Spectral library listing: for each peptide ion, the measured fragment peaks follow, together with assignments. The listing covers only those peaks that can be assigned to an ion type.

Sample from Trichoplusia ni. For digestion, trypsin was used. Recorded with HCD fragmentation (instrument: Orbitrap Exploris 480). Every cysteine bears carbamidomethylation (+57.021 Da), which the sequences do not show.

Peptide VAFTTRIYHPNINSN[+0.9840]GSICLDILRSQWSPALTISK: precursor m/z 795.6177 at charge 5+
120.081; 472 (immonium F) | 129.102; 292 (y1-H2O) |
130.086; 104 (y1-NH3) | 133.043; 430 (immonium C(cam)) |
136.076; 124 (immonium Y) | 147.113; 135 (y1) |
159.091; 228 (immonium W) | 171.113; 105 (b2) |
234.144; 223 (y2) | 246.127; 159 (int IC-CO) |
274.121; 101 (int IC) | 365.228; 179 (y7²⁺) |
448.277; 127 (y4) | 650.847; 120 (b11²⁺) |
651.348; 133 (b11²⁺ iso1) | 729.450; 553 (y7) |
743.923; 236 (y13²⁺) | 764.408; 248 (b13²⁺) |
800.465; 294 (y14²⁺) | 807.921; 223 (b14²⁺) |
816.483; 147 (y8) | 857.977; 999 (y15²⁺) |
865.434; 259 (b15²⁺) | 885.433; 129 (b16-NH3²⁺) |
893.943; 162 (b16²⁺) | 894.446; 259 (b16²⁺ iso1) |
914.522; 674 (y16²⁺) | 928.458; 635 (b17-H2O²⁺) |
937.462; 831 (b17²⁺) | 952.528; 160 (b8) |
984.995; 196 (b18-H2O²⁺) | 991.505; 124 (b26³⁺) |
994.007; 235 (b18²⁺) | 994.529; 921 (y17²⁺) |
1074.021; 118 (b19²⁺) | 1089.584; 629 (b9)
How sure: 0.98

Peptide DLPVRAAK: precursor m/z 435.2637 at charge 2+
129.102; 83 (y1-H2O) | 130.086; 78 (y1-NH3) |
147.113; 78 (y1) | 169.133; 36 (int PV-CO) |
197.128; 13 (int PV) | 201.123; 992 (a2) |
218.150; 12 (y2) | 229.118; 76 (b2) |
312.694; 36 (y6-NH3²⁺) | 321.208; 790 (y6²⁺) |
353.229; 32 (int PVR) | 377.750; 60 (y7²⁺) |
424.266; 17 (int PVRA) | 445.288; 42 (y4) |
495.303; 68 (int PVRAA) | 527.328; 14 (y5-NH3) |
544.356; 105 (y5) | 624.382; 69 (y6-NH3) |
641.409; 999 (y6) | 695.420; 21 (a7) |
723.414; 20 (b7)
How sure: 0.99